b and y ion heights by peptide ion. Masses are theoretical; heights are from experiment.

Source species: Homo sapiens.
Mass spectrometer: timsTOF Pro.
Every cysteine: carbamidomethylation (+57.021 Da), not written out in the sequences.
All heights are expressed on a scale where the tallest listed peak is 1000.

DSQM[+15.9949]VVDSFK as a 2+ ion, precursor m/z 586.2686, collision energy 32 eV
203.0663 Th / 1000 <b_2> | 331.1248 Th / 869 <b_3> | 478.1602 Th / 421 <b_4> | 496.2402 Th / 448 <y_4> | 595.3086 Th / 458 <y_5>
694.3770 Th / 477 <y_6> | 841.4124 Th / 383 <y_7> | 969.4710 Th / 467 <y_8>

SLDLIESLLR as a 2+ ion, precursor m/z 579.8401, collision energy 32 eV
201.1234 Th / 39 <b_2> | 288.2030 Th / 69 <y_2> | 316.1503 Th / 412 <b_3> | 401.2871 Th / 178 <y_3> | 429.2344 Th / 156 <b_4>
488.3191 Th / 149 <y_4> | 542.3184 Th / 101 <b_5> | 617.3617 Th / 1000 <y_5> | 671.3610 Th / 74 <b_6> | 730.4457 Th / 451 <y_6>
758.3931 Th / 24 <b_7> | 843.5298 Th / 369 <y_7> | 871.4771 Th / 69 <b_8> | 958.5568 Th / 400 <y_8>

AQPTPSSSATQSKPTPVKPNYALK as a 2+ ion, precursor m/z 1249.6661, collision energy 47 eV
494.2973 Th / 1000 <y_4> | 705.3930 Th / 804 <y_6> | 1029.6091 Th / 500 <y_9> | 1130.6569 Th / 768 <y_10> | 1271.6227 Th / 196 <b_13>

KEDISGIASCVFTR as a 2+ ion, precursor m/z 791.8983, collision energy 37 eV
258.1448 Th / 672 <b_2> | 373.1718 Th / 360 <b_3> | 486.2558 Th / 704 <b_4> | 522.3035 Th / 464 <y_4> | 573.2878 Th / 1000 <b_5>
682.3341 Th / 336 <y_5> | 743.3934 Th / 296 <b_7> | 769.3661 Th / 776 <y_6> | 814.4305 Th / 504 <b_8> | 840.4033 Th / 544 <y_7>
901.4625 Th / 456 <b_9> | 953.4873 Th / 528 <y_8> | 1010.5088 Th / 440 <y_9> | 1061.4932 Th / 528 <b_10> | 1097.5408 Th / 168 <y_10>
1210.6249 Th / 264 <y_11> | 1307.6300 Th / 256 <b_12>

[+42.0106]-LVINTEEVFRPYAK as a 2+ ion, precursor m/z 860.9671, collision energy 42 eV
255.1703 Th / 534 <b_2> | 368.2544 Th / 505 <b_3> | 478.2660 Th / 1000 <y_4> | 482.2973 Th / 223 <b_4> | 583.3450 Th / 573 <b_5>
634.3671 Th / 787 <y_5> | 712.3876 Th / 952 <b_6> | 781.4355 Th / 398 <y_6> | 841.4302 Th / 350 <b_7> | 880.5040 Th / 543 <y_7>
940.4986 Th / 583 <b_8> | 1009.5466 Th / 223 <y_8> | 1138.5891 Th / 505 <y_9> | 1239.6368 Th / 97 <y_10> | 1243.6681 Th / 252 <b_10>
1353.6797 Th / 340 <y_11> | 1466.7638 Th / 97 <y_12> | 1565.8323 Th / 553 <y_13>

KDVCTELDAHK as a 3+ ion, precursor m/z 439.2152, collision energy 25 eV
470.2358 Th / 128 <y_4> | 481.2184 Th / 1000 <b_8++> | 503.2282 Th / 698 <b_4> | 585.2664 Th / 453 <b_10++> | 594.2717 Th / 640 <y_10++>
846.4026 Th / 430 <b_7> | 961.4295 Th / 732 <b_8>

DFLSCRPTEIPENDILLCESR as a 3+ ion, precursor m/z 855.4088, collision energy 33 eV
262.1510 Th / 383 <y_2> | 263.1026 Th / 1000 <b_2> | 332.6578 Th / 504 <y_5++> | 376.1867 Th / 426 <b_3> | 389.1998 Th / 652 <y_6++>
391.1936 Th / 270 <y_3> | 551.2242 Th / 435 <y_4> | 553.7504 Th / 426 <b_9++> | 560.2768 Th / 922 <y_9++> | 610.2924 Th / 617 <b_10++>
658.8188 Th / 513 <b_11++> | 664.3083 Th / 835 <y_5> | 673.3245 Th / 852 <y_11++> | 723.3401 Th / 469 <b_12++> | 729.8665 Th / 191 <y_12++>
777.3923 Th / 965 <y_6> | 779.3505 Th / 539 <b_6> | 780.3616 Th / 583 <b_13++> | 794.3878 Th / 391 <y_13++> | 837.8751 Th / 87 <b_14++>
890.4764 Th / 443 <y_7> | 894.4171 Th / 417 <b_15++> | 977.4509 Th / 417 <b_8> | 1007.5012 Th / 652 <b_17++> | 1051.5039 Th / 617 <y_17++>
1095.0199 Th / 426 <y_18++> | 1106.4935 Th / 174 <b_9> | 1119.5463 Th / 617 <y_9> | 1151.5619 Th / 278 <y_19++> | 1152.0377 Th / 583 <b_19++>
1219.5776 Th / 322 <b_10> | 1248.5889 Th / 235 <y_10> | 1345.6416 Th / 200 <y_11> | 1445.6730 Th / 574 <b_12>

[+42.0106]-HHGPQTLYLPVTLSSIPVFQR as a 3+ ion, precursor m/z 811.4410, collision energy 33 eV
300.1379 Th / 585 <b_5++> | 407.2037 Th / 404 <b_7++> | 450.2459 Th / 146 <y_3> | 488.7354 Th / 532 <b_8++> | 545.2775 Th / 351 <b_9++>
549.3143 Th / 298 <y_4> | 593.8038 Th / 591 <b_10++> | 643.3380 Th / 503 <b_11++> | 646.3671 Th / 1000 <y_5> | 672.3877 Th / 678 <y_12++>
693.8619 Th / 140 <b_12++> | 728.9297 Th / 544 <y_13++> | 750.4039 Th / 427 <b_13++> | 759.4512 Th / 129 <y_6> | 793.9199 Th / 456 <b_14++>
813.4002 Th / 339 <b_7> | 837.4359 Th / 450 <b_15++> | 846.4832 Th / 158 <y_7> | 933.5153 Th / 438 <y_8> | 976.4636 Th / 392 <b_8>
1046.5994 Th / 152 <y_9> | 1089.5476 Th / 444 <b_9> | 1147.6470 Th / 538 <y_10> | 1246.7155 Th / 357 <y_11> | 1343.7682 Th / 205 <y_12>

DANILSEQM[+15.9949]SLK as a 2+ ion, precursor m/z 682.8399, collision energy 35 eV
301.1143 Th / 1000 <b_3> | 347.2289 Th / 404 <y_3> | 414.1983 Th / 491 <b_4> | 494.2643 Th / 570 <y_4> | 527.2824 Th / 465 <b_5>
622.3229 Th / 438 <y_5> | 751.3655 Th / 518 <y_6> | 838.3975 Th / 965 <y_7> | 951.4816 Th / 254 <y_8> | 1064.5657 Th / 912 <y_9>
1178.6085 Th / 465 <y_10> | 1218.5671 Th / 105 <b_11>

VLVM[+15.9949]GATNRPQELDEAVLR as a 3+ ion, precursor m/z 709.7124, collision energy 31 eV
213.1598 Th / 336 <b_2> | 312.2282 Th / 187 <b_3> | 458.3085 Th / 97 <y_4> | 459.2636 Th / 235 <b_4> | 479.7606 Th / 183 <b_9++>
516.2850 Th / 166 <b_5> | 585.3117 Th / 280 <y_10++> | 587.3221 Th / 93 <b_6> | 587.3511 Th / 381 <y_5> | 656.8375 Th / 197 <b_12++>
663.3622 Th / 291 <y_11++> | 688.3698 Th / 474 <b_7> | 702.3781 Th / 177 <y_6> | 713.3796 Th / 142 <b_13++> | 720.3837 Th / 163 <y_12++>
770.8931 Th / 253 <b_14++> | 770.9075 Th / 277 <y_13++> | 806.4261 Th / 225 <y_14++> | 834.9368 Th / 862 <y_15++> | 835.4144 Th / 280 <b_15++>
908.4545 Th / 602 <y_16++> | 944.5048 Th / 194 <y_8> | 957.9887 Th / 1000 <y_17++> | 958.5139 Th / 170 <b_9> | 1014.5308 Th / 93 <y_18++>
1169.6161 Th / 93 <y_10>